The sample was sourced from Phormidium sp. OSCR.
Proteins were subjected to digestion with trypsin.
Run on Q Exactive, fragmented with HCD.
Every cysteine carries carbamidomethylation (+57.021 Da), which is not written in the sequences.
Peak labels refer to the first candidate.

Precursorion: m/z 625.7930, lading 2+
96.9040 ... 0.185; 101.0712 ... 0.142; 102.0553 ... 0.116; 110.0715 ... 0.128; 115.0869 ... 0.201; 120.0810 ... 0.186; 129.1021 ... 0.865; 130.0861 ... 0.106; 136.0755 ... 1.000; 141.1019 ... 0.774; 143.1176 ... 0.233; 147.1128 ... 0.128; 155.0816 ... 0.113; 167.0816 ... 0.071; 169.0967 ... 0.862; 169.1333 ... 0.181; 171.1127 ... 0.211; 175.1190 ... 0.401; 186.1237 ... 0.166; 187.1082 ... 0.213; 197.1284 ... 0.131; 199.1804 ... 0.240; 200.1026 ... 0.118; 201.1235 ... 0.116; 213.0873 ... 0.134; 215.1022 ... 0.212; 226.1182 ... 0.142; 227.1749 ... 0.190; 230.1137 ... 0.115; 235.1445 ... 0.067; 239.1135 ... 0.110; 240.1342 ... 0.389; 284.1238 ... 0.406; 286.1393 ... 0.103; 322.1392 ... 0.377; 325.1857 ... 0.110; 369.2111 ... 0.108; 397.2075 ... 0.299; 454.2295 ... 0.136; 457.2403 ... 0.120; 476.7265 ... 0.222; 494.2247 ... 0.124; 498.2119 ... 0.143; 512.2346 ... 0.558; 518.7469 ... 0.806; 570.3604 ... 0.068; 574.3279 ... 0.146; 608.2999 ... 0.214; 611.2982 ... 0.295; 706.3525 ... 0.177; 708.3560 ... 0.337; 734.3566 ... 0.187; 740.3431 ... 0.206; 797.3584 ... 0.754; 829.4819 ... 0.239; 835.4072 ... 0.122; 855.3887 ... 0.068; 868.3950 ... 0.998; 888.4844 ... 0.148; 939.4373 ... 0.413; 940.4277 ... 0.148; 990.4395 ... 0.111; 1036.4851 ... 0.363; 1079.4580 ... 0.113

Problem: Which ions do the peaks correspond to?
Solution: 175.1190 is y1 +R, 498.2119 is y3 +YC, 611.2982 is y4 +L, 740.3431 is y5 +E, 797.3584 is y6 +G, 868.3950 is y7 +A, 939.4373 is y8 +A, 1036.4851 is y9 +P, 518.7469 is y9++, 215.1022 is b2 +VD, 454.2295 is b5 +PAA, 187.1082 is a2, 200.1026 is internal-AAG, 240.1342 is internal-PAA, 284.1238 is internal-DPA, 102.0553 is imm E, 136.0755 is imm Y

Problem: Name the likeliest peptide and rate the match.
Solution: VDPAAGELYCR
Chance of being right: 99%
Also possible: nothing close

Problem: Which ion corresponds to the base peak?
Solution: The ion at m/z 136.0755 is imm Y, corresponding to the immonium ion of tyrosine.

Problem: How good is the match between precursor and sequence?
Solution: Theoretical m/z 625.7953; mass error -3.7 ppm.